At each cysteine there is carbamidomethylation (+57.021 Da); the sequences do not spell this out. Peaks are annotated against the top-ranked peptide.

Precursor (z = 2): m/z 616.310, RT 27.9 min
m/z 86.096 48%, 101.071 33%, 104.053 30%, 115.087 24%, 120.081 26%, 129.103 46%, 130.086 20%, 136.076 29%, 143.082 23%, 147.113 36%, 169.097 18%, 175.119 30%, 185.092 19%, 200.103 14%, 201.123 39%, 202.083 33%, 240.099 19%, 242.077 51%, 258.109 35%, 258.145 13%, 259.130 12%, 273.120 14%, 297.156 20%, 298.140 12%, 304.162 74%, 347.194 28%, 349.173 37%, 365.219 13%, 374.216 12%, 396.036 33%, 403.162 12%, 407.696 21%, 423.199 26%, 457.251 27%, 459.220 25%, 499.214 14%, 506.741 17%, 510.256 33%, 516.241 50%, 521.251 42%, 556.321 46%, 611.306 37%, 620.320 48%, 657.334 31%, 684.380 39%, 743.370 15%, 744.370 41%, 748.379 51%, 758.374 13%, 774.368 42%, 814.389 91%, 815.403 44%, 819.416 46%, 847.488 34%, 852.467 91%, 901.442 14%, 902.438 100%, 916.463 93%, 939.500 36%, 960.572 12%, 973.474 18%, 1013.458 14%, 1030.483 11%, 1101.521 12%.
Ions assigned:
916.463,y9
852.467,y9-CH4SO
748.379,y7
620.320,y6
819.416,y8
556.321,y6-CH4SO
521.251,y5
201.123,a2
684.380,y7-CH4SO
939.500,y10-CH4SO
101.071,immonium Q
175.119,y1
104.053,immonium M
457.251,y5-CH4SO
374.216,y4
298.140,b3-H2O
Interpretation: EVSPAQVM[+15.9949]GAAR (prob. 0.99)
Bond coverage: 7 of 11
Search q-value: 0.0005
Protein: Ribonuclease Z (rnz, A0AAE6IW99)
Position in protein: 190-201
Observed mass: 1230.605 Da
Looks chimeric with: MAQQYTYAEK (2+, m/z 616.79): y1 147.113, y3 347.194, y4 510.256, y5 611.306, y6 774.368, y8 1030.483, y9 1101.521

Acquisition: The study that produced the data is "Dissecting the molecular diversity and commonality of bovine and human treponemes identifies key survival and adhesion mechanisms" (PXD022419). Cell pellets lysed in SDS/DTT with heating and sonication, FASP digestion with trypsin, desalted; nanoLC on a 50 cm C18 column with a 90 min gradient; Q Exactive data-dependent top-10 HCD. Sample conditions: organism: Treponema phagedenis; material: cell pellet. Proteolysis: trypsin. Mass spectrometer used: Q Exactive.